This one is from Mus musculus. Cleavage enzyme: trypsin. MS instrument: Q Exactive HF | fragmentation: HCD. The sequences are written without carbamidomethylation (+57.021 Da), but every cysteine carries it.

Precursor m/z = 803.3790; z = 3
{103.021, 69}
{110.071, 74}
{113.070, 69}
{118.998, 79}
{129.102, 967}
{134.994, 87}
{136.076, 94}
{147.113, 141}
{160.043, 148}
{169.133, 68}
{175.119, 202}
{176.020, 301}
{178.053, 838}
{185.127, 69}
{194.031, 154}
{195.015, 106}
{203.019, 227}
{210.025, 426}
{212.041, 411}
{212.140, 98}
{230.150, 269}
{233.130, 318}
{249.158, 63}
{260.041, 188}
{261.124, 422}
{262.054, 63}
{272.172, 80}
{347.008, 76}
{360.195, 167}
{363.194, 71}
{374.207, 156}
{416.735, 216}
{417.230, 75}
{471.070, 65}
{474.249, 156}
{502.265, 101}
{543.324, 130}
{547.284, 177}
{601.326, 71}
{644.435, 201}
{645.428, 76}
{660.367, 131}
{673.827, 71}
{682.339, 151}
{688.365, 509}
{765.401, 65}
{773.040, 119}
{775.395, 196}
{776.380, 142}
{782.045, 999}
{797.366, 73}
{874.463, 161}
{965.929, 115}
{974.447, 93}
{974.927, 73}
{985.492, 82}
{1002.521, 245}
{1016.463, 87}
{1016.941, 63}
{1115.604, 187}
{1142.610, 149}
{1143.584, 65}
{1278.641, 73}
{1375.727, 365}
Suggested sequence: M[Oxidation]LVTPENEDRMEDRLAETSR
Certainty: probable, 90%
Chemical formula: C96H162N30O38S2 | Calculated monoisotopic mass: 2407.1108 Da | Explained intensity: 26% | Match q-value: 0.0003 | Species: Mus musculus | Measured neutral mass: 2407.115 Da
Peaks accounted for:
{103.021, 69} "none"
{110.071, 74} "none"
{113.070, 69} "none"
{118.998, 79} "none"
{129.102, 967} "none"
{134.994, 87} "none"
{136.076, 94} "none"
{147.113, 141} "none"
{160.043, 148} "none"
{169.133, 68} "none"
{175.119, 202} "y1"
{176.020, 301} "none"
{178.053, 838} "none"
{185.127, 69} "none"
{194.031, 154} "none"
{195.015, 106} "none"
{203.019, 227} "none"
{210.025, 426} "none"
{212.041, 411} "none"
{212.140, 98} "none"
{230.150, 269} "none"
{233.130, 318} "a2"
{249.158, 63} "none"
{260.041, 188} "none"
{261.124, 422} "b2"
{262.054, 63} "none"
{272.172, 80} "none"
{347.008, 76} "none"
{360.195, 167} "b3"
{363.194, 71} "y3"
{374.207, 156} "none"
{416.735, 216} "y7 2+"
{417.230, 75} "none"
{471.070, 65} "none"
{474.249, 156} "y8 2+"
{502.265, 101} "none"
{543.324, 130} "none"
{547.284, 177} "none"
{601.326, 71} "none"
{644.435, 201} "none"
{645.428, 76} "none"
{660.367, 131} "none"
{673.827, 71} "y11-NH3 2+"
{682.339, 151} "y11 2+"
{688.365, 509} "none"
{765.401, 65} "none"
{773.040, 119} "none"
{775.395, 196} "none"
{776.380, 142} "none"
{782.045, 999} "parent-CH4SO 3+"
{797.366, 73} "parent-H2O 3+"
{874.463, 161} "none"
{965.929, 115} "y16-NH3 2+"
{974.447, 93} "y16 2+"
{974.927, 73} "none"
{985.492, 82} "none"
{1002.521, 245} "none"
{1016.463, 87} "y17-NH3 2+"
{1016.941, 63} "none"
{1115.604, 187} "none"
{1142.610, 149} "none"
{1143.584, 65} "none"
{1278.641, 73} "none"
{1375.727, 365} "none"